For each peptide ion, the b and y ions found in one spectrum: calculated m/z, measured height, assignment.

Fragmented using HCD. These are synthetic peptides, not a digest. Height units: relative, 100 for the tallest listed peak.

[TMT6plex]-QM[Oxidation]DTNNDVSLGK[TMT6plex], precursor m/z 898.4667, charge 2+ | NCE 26
(358.229,41%) "b1"
(376.276,26%) "y1"
(433.297,63%) "y2"
(505.264,13%) "b2"
(546.381,23%) "y3"
(620.291,76%) "b3"
(633.413,54%) "y4"
(721.339,10%) "b4"
(732.482,100%) "y5"
(835.382,6%) "b5"
(847.509,15%) "y6"
(949.425,10%) "b6"
(961.552,14%) "y7"
(1064.452,63%) "b7"
(1075.594,18%) "y8"
(1163.520,23%) "b8"
(1176.642,90%) "y9"
(1250.552,11%) "b9"
(1291.669,17%) "y10"
(1363.636,19%) "b10"
(1420.658,9%) "b11"
(1438.704,20%) "y11"

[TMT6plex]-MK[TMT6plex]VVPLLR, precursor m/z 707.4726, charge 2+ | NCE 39
(175.119,100%) "y1"
(288.203,9%) "y2"
(361.211,22%) "b1"
(458.806,74%) "b4++"
(498.340,33%) "y4"
(563.875,16%) "b6++"
(597.408,10%) "y5"
(696.477,11%) "y6"
(718.469,44%) "b2"
(817.537,44%) "b3"
(916.605,32%) "b4"
(1053.735,9%) "y7"
(1126.742,11%) "b6"
(1239.826,21%) "b7"

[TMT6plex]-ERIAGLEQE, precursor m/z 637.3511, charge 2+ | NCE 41
(148.060,30%) "y1"
(276.119,11%) "y2"
(359.213,30%) "b1"
(378.732,52%) "b5++"
(435.274,37%) "b6++"
(499.795,100%) "b7++"
(515.314,24%) "b2"
(563.825,28%) "b8++"
(628.398,7%) "b3"
(699.435,11%) "b4"
(756.457,54%) "b5"
(869.541,39%) "b6"
(915.489,17%) "y8"
(998.583,48%) "b7"

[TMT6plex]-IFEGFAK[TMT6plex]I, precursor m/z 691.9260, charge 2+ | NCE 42
(343.254,100%) "b1"
(489.360,37%) "y2"
(490.323,36%) "b2"
(560.397,30%) "y3"
(619.365,39%) "b3"
(626.379,6%) "b7++"
(676.387,31%) "b4"
(707.465,14%) "y4"
(764.487,40%) "y5"
(823.455,32%) "b5"
(893.529,15%) "y6"
(894.492,24%) "b6"
(1040.598,34%) "y7"

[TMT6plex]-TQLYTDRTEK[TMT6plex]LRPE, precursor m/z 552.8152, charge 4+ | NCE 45
(148.060,3%) "y1"
(245.113,53%) "y2"
(331.218,31%) "b1"
(401.214,4%) "y3"
(419.921,15%) "y8+++"
(436.282,8%) "y5++"
(458.263,4%) "y9+++"
(459.276,100%) "b2"
(500.803,5%) "y6++"
(514.298,6%) "y4"
(546.300,2%) "y11+++"
(551.327,17%) "y7++"
(554.303,4%) "b7++"
(565.654,3%) "b10+++"
(572.361,48%) "b3"
(583.995,2%) "y12+++"
(603.349,5%) "b11+++"
(626.681,4%) "y13+++"
(629.377,8%) "y8++"
(669.349,6%) "b9++"
(735.424,9%) "b4"
(737.415,3%) "y10++"
(818.946,4%) "y11++"
(836.472,3%) "b5"
(875.488,4%) "y12++"
(939.518,4%) "y13++"
(951.498,7%) "b6"
(1000.599,1%) "y6"
(1101.646,2%) "y7"

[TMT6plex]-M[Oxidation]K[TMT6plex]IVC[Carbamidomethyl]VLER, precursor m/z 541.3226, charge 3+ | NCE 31
(175.119,100%) "y1"
(304.162,2%) "y2"
(338.676,1%) "y5++"
(367.735,8%) "b2++"
(377.206,3%) "b1"
(417.246,3%) "y3"
(424.277,12%) "b3++"
(473.812,17%) "b4++"
(516.314,6%) "y4"
(553.827,24%) "b5++"
(603.361,33%) "b6++"
(623.381,36%) "y8++"
(659.903,25%) "b7++"
(676.345,14%) "y5"
(724.424,45%) "b8++"
(775.413,13%) "y6"
(888.497,9%) "y7"

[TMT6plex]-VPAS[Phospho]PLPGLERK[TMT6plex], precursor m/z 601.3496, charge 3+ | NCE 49
(266.692,6%) "y2++"
(329.239,100%) "b1"
(331.213,3%) "y3++"
(376.276,47%) "y1"
(416.266,5%) "y5++"
(426.291,5%) "b2"
(464.793,20%) "y6++"
(497.328,10%) "b3"
(521.335,4%) "y7++"
(532.377,4%) "y2"
(569.861,13%) "y8++"
(661.419,2%) "y3"
(737.405,3%) "y11++"
(831.525,5%) "y5"
(928.578,27%) "y6"
(1138.715,4%) "y8"

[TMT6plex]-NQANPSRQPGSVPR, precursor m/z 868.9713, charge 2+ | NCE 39
(175.119,38%) "y1"
(272.172,91%) "y2"
(344.213,35%) "b1"
(371.240,15%) "y3"
(472.272,44%) "b2"
(499.272,9%) "b7++"
(540.799,9%) "y10++"
(543.309,39%) "b3"
(563.302,6%) "b8++"
(597.821,9%) "y11++"
(612.346,60%) "y6"
(633.339,11%) "y12++"
(640.339,15%) "b10++"
(657.352,100%) "b4"
(683.855,70%) "b11++"
(697.368,13%) "y13++"
(733.389,70%) "b12++"
(740.405,23%) "y7"
(781.915,32%) "b13++"
(841.437,13%) "b6"
(997.538,14%) "b7"
(1080.591,16%) "y10"
(1125.596,14%) "b8"
(1465.771,14%) "b12"
(1562.824,13%) "b13"

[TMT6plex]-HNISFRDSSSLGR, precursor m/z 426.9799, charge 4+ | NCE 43
(175.119,70%) "y1"
(184.118,34%) "b1++"
(232.140,26%) "y2"
(241.140,29%) "b2++"
(341.198,2%) "b4++"
(367.229,100%) "b1"
(432.257,16%) "y4"
(439.228,4%) "y8++"
(481.272,35%) "b2"
(512.762,11%) "y9++"
(519.289,11%) "y5"
(550.296,3%) "b7++"
(556.278,29%) "y10++"
(606.321,23%) "y6"
(721.348,18%) "y7"

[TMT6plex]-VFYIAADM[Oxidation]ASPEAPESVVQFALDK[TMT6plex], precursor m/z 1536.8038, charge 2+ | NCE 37
(329.239,60%) "b1"
(376.276,100%) "y1"
(476.307,65%) "b2"
(491.303,22%) "y2"
(604.387,26%) "y3"
(639.370,96%) "b3"
(675.424,30%) "y4"
(752.454,71%) "b4"
(822.492,29%) "y5"
(823.492,67%) "b5"
(894.529,27%) "b6"
(950.551,22%) "y6"
(1009.556,56%) "b7"
(1049.619,18%) "y7"
(1148.688,7%) "y8"
(1156.591,6%) "b8"
(1227.628,5%) "b9"
(1235.720,6%) "y9"
(1314.660,6%) "b10"
(1461.815,13%) "y11"
(1532.852,3%) "y12"

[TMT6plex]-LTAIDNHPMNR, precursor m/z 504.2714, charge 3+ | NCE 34
(175.119,6%) "y1"
(259.131,9%) "y4++"
(289.162,2%) "y2"
(327.661,8%) "y5++"
(343.254,6%) "b1"
(384.682,7%) "y6++"
(420.202,7%) "y3"
(442.196,1%) "y7++"
(444.302,7%) "b2"
(497.780,6%) "b7++"
(515.339,21%) "b3"
(517.255,100%) "y4"
(584.780,1%) "y10++"
(628.423,7%) "b4"
(654.314,3%) "y5"
(743.450,23%) "b5"
(768.357,2%) "y6"
(857.493,20%) "b6"
(883.384,2%) "y7"

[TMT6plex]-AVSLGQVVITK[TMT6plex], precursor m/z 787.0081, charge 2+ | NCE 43
(301.207,100%) "b1"
(376.276,43%) "y1"
(400.276,57%) "b2"
(477.323,52%) "y2"
(487.308,70%) "b3"
(590.407,37%) "y3"
(600.392,27%) "b4"
(657.413,27%) "b5"
(689.476,23%) "y4"
(785.472,69%) "b6"
(788.544,9%) "y5"
(884.540,32%) "b7"
(916.603,2%) "y6"
(973.624,9%) "y7"
(983.609,18%) "b8"
(1086.708,2%) "y8"
(1096.693,4%) "b9"
(1173.740,4%) "y9"
(1197.740,1%) "b10"
(1272.809,2%) "y10"

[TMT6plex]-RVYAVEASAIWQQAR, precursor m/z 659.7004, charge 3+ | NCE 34
(175.119,39%) "y1"
(193.639,6%) "b1++"
(243.174,4%) "b2++"
(246.156,13%) "y2"
(324.705,9%) "b3++"
(344.680,4%) "y5++"
(360.224,20%) "b4++"
(374.215,15%) "y3"
(386.271,4%) "b1"
(409.758,16%) "b5++"
(474.279,79%) "b6++"
(502.273,36%) "y4"
(509.798,44%) "b7++"
(553.314,57%) "b8++"
(588.832,40%) "b9++"
(645.374,19%) "b10++"
(648.403,5%) "b3"
(688.353,100%) "y5"
(719.440,18%) "b4"
(738.414,7%) "b11++"
(801.437,52%) "y6"
(802.443,20%) "b12++"
(818.509,12%) "b5"
(866.473,5%) "b13++"
(872.474,30%) "y7"
(901.991,5%) "b14++"
(947.551,22%) "b6"
(959.506,39%) "y8"
(1018.588,9%) "b7"
(1030.543,30%) "y9"
(1105.620,10%) "b8"
(1159.585,20%) "y10"
(1176.657,23%) "b9"
(1258.654,5%) "y11"
(1289.741,10%) "b10"
(1329.691,2%) "y12"
(1492.754,2%) "y13"